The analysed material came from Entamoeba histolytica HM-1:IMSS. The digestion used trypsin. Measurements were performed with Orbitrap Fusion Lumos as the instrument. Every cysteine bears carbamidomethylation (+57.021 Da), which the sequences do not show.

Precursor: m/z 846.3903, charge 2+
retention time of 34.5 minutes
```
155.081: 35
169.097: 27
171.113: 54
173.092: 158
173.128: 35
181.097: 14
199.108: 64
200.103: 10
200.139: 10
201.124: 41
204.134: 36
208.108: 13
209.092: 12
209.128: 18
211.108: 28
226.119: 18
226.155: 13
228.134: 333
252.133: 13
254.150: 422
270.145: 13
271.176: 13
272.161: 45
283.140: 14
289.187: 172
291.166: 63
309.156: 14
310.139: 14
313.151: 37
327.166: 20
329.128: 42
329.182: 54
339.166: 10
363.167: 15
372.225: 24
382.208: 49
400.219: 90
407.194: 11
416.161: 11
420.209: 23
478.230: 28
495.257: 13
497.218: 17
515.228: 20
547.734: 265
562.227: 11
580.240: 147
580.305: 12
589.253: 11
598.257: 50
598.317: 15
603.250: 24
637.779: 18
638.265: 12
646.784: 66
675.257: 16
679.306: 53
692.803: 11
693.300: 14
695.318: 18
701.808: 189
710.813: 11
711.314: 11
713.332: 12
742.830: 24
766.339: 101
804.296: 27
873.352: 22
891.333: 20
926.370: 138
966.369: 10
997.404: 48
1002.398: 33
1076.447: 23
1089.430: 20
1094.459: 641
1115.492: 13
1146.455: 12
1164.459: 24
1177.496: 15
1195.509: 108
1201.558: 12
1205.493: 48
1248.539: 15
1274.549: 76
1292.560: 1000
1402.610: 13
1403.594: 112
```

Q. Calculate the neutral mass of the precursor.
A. It comes to 1690.766 Da, via (m/z − 1.00728) × 2.

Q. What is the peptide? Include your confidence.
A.
#1 ATVQPTPACSVCESGK - confident, 99%

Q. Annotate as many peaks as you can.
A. 155.081 b2-H2O, 169.097 int PA, 171.113 int PT-CO, 173.092 b2, 173.128 int TV-CO, 181.097 int PT-H2O, 199.108 int PT, 200.139 int VQ-CO, 201.124 int TV, 204.134 y2, 226.119 int QP, 228.134 int VQ, 252.133 int TPA-H2O, 254.150 b3-H2O, 270.145 int TPA, 272.161 b3, 291.166 y3, 309.156 int QPT-H2O, 327.166 int QPT, 329.128 int PAC, 329.182 int TVQ, 372.225 a4, 382.208 b4-H2O, 400.219 b4, 416.161 int PACS, 420.209 y4, 515.228 int PACSV, 547.734 y10++, 562.227 y5-H2O, 580.240 y5, 580.305 b6-H2O, 589.253 y11-H2O++, 598.257 y11++, 598.317 b6, 637.779 y12-H2O++, 638.265 y12-NH3++, 646.784 y12++, 675.257 int PACSVC, 679.306 y6, 701.808 y13-H2O++, 710.813 y13++, 711.314 y13++ isotope, 766.339 y7, 926.370 y8, 997.404 y9, 1076.447 y10-H2O, 1094.459 y10, 1177.496 y11-H2O, 1195.509 y11, 1274.549 y12-H2O, 1292.560 y12, 1402.610 y13-H2O, 1403.594 y13-NH3

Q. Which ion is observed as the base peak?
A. The peak at m/z 1292.560 is assigned to y12, which represents the last 12 residues (PTPACSVCESGK), charge 1+.

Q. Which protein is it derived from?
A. Galactose/N-acetyl-D-galactosamine lectin heavy subunit 1 (hgl1, P32022), residues 800 to 815 (other genes whose proteins hold it: 2).

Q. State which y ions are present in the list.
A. y2, y3, y4, y5, y6, y7, y8, y9, y10, y11, y12 and y13.